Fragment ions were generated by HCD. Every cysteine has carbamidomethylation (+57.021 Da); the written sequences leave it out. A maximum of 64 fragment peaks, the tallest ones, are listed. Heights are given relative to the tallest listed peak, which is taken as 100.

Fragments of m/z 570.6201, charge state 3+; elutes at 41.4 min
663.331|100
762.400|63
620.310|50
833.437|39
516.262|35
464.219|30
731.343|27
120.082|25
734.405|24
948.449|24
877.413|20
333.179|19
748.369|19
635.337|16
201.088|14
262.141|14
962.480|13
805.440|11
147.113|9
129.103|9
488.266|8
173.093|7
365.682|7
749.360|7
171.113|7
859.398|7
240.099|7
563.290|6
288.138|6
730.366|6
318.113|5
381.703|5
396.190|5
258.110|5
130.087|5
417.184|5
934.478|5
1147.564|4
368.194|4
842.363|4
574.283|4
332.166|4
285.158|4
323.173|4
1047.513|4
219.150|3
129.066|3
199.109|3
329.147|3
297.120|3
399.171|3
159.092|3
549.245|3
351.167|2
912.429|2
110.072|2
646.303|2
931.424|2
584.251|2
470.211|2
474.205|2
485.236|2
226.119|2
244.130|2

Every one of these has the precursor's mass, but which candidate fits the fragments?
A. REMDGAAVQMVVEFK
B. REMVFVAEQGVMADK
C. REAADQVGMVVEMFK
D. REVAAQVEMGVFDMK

REMVFVAEQGVMADK (B). Matched b and y ions per candidate: 2 for A, 19 for B, 1 for C and 1 for D.

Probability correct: 0.99
Labelled peaks: 663.331 -> b(5), 762.400 -> b(6), 620.310 -> y(6), 833.437 -> b(7), 516.262 -> b(4), 464.219 -> y(4), 731.343 -> y(7)-NH3, 120.082 -> immonium F, 734.405 -> a(6), 948.449 -> y(9), 877.413 -> y(8), 333.179 -> y(3), 748.369 -> y(7), 635.337 -> a(5), 201.088 -> int AE, 262.141 -> y(2), 962.480 -> b(8), 805.440 -> a(7), 147.113 -> y(1), 129.103 -> y(1)-H2O, 488.266 -> a(4), 173.093 -> int AE-CO, 365.682 -> y(7)-H2O++, 171.113 -> int VA, 859.398 -> y(8)-H2O, 240.099 -> int EQ-H2O, 563.290 -> y(5), 288.138 -> int GVM, 318.113 -> int MAD, 381.703 -> b(6)++, 258.110 -> int EQ, 130.087 -> y(1)-NH3, 417.184 -> int VMAD, 1147.564 -> b(10), 574.283 -> b(10)++, 332.166 -> b(5)++, 285.158 -> int QGV, 1047.513 -> y(10), 329.147 -> int AEQ, 646.303 -> b(5)-NH3, 931.424 -> y(9)-NH3, 244.130 -> y(2)-H2O